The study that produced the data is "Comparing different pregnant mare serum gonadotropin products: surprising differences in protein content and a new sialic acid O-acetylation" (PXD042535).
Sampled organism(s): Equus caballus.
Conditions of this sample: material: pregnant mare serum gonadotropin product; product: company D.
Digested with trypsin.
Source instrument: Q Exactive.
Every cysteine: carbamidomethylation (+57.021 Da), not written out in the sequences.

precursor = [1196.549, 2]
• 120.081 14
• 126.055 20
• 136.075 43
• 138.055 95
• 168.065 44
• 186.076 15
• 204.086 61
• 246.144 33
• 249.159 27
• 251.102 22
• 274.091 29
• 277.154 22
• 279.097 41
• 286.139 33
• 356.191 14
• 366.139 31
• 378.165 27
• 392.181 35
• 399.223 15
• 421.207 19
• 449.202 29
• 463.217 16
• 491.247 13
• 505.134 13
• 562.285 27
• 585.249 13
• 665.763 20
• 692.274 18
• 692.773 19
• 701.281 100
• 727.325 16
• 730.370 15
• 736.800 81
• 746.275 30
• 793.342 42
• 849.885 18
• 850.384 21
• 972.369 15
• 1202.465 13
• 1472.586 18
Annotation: [(246.144, "y2"), (356.191, "b3"), (746.275, "b6"), (972.369, "b8"), (1202.465, "b10"), (1472.586, "b13"), (392.181, "y3-NH3"), (136.075, "imm(Y)")]
Proposed sequence: QLNCDDPETEQAALLAVDYIN - probable, 90%
PTMs: only the fixed ones
Elemental formula: C101H158N26O39S
Monoisotopic mass: 2391.0900 Da
Matched intensity: 17%
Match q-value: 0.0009
Protein match: Alpha-2-HS-glycoprotein (AHSG, A0A5F5Q0V8)
Position in protein: 29-49
Measured neutral mass: 2391.083 Da
Order not fixed by the main ion series: Q1-N3, C4-D6, P7-E8, T9-E10, Q11-A13, L14-Y19, I20-N21